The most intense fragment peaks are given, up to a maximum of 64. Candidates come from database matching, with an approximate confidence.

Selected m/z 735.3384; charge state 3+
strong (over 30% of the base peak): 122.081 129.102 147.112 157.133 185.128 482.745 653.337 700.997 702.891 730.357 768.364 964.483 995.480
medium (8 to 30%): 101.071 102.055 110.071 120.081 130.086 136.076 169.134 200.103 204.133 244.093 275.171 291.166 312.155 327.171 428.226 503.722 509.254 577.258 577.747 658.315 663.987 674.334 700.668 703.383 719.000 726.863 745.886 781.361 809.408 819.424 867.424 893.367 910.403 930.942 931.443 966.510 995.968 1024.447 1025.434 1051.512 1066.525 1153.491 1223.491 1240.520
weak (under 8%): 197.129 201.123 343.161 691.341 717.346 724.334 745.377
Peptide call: QSRFFDENESPVDPQHGSK
Assignment confidence: 0.99
Competing matches: none
Monoisotopic mass: 2202.9930 Da
Matched intensity: 50%
Backbone bonds with an ion: 11 of 18
Protein: Protein GOLM2 (GOLM2, Q6P4E1)
Taxon: Homo sapiens
Measured neutral mass: 2202.993 Da
Residues the ladder does not order: Q1-D6, P14-Q15, G17-S18
What each peak is: 101.071 [a(1)+] | 102.055 [Imm-E] | 110.071 [Imm-H] | 120.081 [Imm-F] | 129.102 [y(1)-H2O+] | 130.086 [y(1)-NH3+] | 147.112 [y(1)+] | 169.134 [int(PV-CO)] | 197.129 [int(PV)] | 244.093 [int(EN)] | 291.166 [y(3)+] | 312.155 [int(PVD)] | 327.171 [y(6)++] | 428.226 [y(4)+] | 482.745 [y(9)++] | 503.722 [b(8)-H2O++] | 653.337 [y(6)+] | 768.364 [y(7)+] | 781.361 [b(6)+] | 867.424 [y(8)+] | 910.403 [b(7)+] | 964.483 [y(9)+] | 1024.447 [b(8)+] | 1051.512 [y(10)+] | 1153.491 [b(9)+] | 1223.491 [b(10)-NH3+] | 1240.520 [b(10)+]

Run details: Sample: Homo sapiens. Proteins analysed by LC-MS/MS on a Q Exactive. Sample conditions: method: Q Exactive, LC-MS/MS. Peptides were generated by digestion with trypsin. The experiment used HCD for fragmentation.